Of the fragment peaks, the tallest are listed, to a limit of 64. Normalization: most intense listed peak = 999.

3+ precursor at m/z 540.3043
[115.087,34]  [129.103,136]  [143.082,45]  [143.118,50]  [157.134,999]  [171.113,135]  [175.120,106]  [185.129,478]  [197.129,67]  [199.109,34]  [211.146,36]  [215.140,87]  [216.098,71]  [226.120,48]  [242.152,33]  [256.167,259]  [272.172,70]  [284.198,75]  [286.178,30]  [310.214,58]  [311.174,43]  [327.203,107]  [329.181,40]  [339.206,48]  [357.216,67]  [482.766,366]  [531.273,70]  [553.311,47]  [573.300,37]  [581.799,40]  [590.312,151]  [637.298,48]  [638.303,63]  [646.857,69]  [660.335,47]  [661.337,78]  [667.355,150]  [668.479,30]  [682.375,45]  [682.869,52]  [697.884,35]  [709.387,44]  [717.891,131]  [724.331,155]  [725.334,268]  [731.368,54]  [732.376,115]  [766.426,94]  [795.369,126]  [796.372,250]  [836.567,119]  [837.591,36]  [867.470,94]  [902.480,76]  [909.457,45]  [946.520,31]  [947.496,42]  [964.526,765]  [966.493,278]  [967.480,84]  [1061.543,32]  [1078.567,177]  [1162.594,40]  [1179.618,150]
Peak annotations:
y1 +R: 175.120
y4 +SYK: 553.311
y5 +N: 667.355
y6 +V: 766.426
y7 +T: 867.470
y8 +P: 964.526
y8++: 482.766
y9 +N: 1078.567
y10 +T: 1179.618
y10++: 590.312
y11++ +I: 646.857
y12++ +A: 682.375
y13++ +A: 717.891
b2 +AI: 185.129
b3 +A: 256.167
b4 +A: 327.203
y8-H2O: 946.520
y8-NH3: 947.496
y9-NH3: 1061.543
y9-NH3++: 531.273
y10-NH3: 1162.594
y10-NH3++: 581.799
a2: 157.134
int AA-CO: 115.087
int AA: 143.082
int PT-CO: 171.113
int IT-H2O: 197.129
int PT: 199.109
int IT: 215.140
int TN: 216.098
int AIT: 286.178
int ITN-H2O: 311.174
int ITN: 329.181
int AAIT: 357.216
Candidate: AIAAITNPTVNSYKR
P(correct): 99%
Modified residues: none | Calculated mass: 1617.8839 Da | Intensity explained: 66% | Bond coverage: 11 of 14 | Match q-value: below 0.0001 | Protein: Glutamine synthetase (SAMN02745219_02635, A0A1M6JKN4) | Neutral mass: 1617.891 Da | Order not shown by the fragments: A1-I2, S12-K14

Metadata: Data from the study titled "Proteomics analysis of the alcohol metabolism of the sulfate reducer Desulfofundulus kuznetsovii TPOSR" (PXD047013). Sample origin: Desulfofundulus sp. TPOSR. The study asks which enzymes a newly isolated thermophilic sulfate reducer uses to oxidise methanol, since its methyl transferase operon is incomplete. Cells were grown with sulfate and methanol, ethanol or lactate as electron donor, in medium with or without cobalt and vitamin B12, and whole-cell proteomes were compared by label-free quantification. Recorded for this sample: strain: TPOSR (DSM 110707); genome: GCF_011393055.1; material: cells; treatment: lactate (20 mM) as electron donor; time: mid-exponential phase. Proteins were cut into peptides with trypsin. Precursors were fragmented using HCD; instrument: Orbitrap Exploris 480.